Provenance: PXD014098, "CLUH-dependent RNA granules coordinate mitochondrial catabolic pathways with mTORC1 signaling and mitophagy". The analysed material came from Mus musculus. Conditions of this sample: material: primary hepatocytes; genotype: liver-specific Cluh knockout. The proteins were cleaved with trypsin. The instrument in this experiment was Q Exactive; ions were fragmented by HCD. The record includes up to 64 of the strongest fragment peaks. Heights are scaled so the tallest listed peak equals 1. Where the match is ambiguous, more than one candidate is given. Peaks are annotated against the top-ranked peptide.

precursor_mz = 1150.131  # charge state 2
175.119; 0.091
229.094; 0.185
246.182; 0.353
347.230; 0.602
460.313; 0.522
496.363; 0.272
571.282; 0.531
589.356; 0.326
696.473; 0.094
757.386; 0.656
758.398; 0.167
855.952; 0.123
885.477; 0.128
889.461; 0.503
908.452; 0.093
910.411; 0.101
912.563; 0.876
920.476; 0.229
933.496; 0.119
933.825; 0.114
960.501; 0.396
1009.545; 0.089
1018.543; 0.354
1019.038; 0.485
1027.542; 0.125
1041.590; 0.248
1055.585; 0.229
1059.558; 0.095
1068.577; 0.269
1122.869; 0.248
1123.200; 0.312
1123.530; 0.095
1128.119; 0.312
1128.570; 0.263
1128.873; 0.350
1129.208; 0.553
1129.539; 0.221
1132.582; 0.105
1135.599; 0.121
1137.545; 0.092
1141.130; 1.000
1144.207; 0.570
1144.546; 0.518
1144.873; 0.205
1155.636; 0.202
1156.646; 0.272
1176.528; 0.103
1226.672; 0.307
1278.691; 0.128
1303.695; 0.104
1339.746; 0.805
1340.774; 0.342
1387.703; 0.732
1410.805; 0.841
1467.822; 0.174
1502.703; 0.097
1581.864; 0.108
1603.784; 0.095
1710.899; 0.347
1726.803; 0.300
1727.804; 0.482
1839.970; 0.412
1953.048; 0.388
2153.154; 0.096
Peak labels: 246.182 -> y2, 347.230 -> y3, 460.313 -> y4, 496.363 -> b4, 589.356 -> y5, 696.473 -> b6, 855.952 -> b16(2+), 889.461 -> y8, 912.563 -> b8, 920.476 -> b17(2+), 960.501 -> y9, 1018.543 -> b19-18(2+), 1019.038 -> b19-17(2+), 1027.542 -> b19(2+), 1041.590 -> b9, 1055.585 -> y10-18, 1068.577 -> b20-17(2+), 1141.130 -> p-18(2+), 1155.636 -> b10, 1156.646 -> b10+i, 1226.672 -> b11, 1339.746 -> b12, 1387.703 -> y13, 1410.805 -> b13, 1467.822 -> b14, 1581.864 -> b15, 1603.784 -> y15, 1710.899 -> b16, 1839.970 -> b17, 1953.048 -> b18, 2153.154 -> b20
Leading candidate: IRLISLTDENALAGNEELTVK
Probability correct: 0.99
Modified residues: none | Molecular formula: C99H171N27O35 | Explained intensity: 60% | Bond coverage: 15 of 20